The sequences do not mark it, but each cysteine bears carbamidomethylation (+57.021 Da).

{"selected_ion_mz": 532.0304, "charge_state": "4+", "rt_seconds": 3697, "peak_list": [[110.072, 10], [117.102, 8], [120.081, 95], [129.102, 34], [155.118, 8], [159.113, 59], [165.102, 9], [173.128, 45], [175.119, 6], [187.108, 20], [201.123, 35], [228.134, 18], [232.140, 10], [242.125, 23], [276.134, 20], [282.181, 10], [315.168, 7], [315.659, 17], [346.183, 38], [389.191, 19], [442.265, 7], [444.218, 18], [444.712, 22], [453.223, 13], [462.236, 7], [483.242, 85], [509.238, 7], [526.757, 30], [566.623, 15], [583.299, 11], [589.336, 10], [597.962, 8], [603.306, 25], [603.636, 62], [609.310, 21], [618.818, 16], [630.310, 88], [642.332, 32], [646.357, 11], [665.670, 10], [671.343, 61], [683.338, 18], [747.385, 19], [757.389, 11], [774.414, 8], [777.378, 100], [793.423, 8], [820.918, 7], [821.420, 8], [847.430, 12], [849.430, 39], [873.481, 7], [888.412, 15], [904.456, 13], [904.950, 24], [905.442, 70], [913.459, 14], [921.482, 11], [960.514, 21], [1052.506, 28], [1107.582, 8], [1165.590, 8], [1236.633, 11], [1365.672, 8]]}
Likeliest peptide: LSVQGFKEALFQFFHNGR
Confidence in the match: secure, 99%
Modifications: none; Theoretical neutral mass: 2124.0905 Da; Share of listed intensity explained: 82%; Protein: Inositol hexakisphosphate kinase 2 (IP6K2, Q9UHH9); Protein's organism: Homo sapiens; Order taken from the database: none
Fragment assignments: 175.119 (y1), 232.140 (y2), 346.183 (y3), 483.242 (y4), 242.125 (y4(2+)), 630.310 (y5), 315.659 (y5(2+)), 777.378 (y6), 389.191 (y6(2+)), 905.442 (y7), 453.223 (y7(2+)), 1052.506 (y8), 526.757 (y8(2+)), 1165.590 (y9), 583.299 (y9(2+)), 1236.633 (y10), 618.818 (y10(2+)), 1365.672 (y11), 683.338 (y11(2+)), 747.385 (y12(2+)), 820.918 (y13(2+)), 849.430 (y14(2+)), 566.623 (y14(3+)), 913.459 (y15(2+)), 609.310 (y15(3+)), 642.332 (y16(3+)), 671.343 (y17(3+)), 201.123 (b2), 960.514 (b9), 888.412 (y7-NH3), 444.712 (y7-NH3(2+)), 904.456 (y15-H2O(2+)), 904.950 (y15-NH3(2+)), 282.181 (b3-H2O), 173.128 (a2), 159.113 (int SV-CO), 187.108 (int SV), 228.134 (int VQ), 276.134 (int FQ), 315.168 (int SVQ), 442.265 (int KEAL), 462.236 (int GFKE), 110.072 (immonium H), 120.081 (immonium F), 821.420 (y13(2+) 13C)

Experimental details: The sample analysed here came from Homo sapiens. Proteins were proteolysed with trypsin. MS/MS fragmentation: HCD.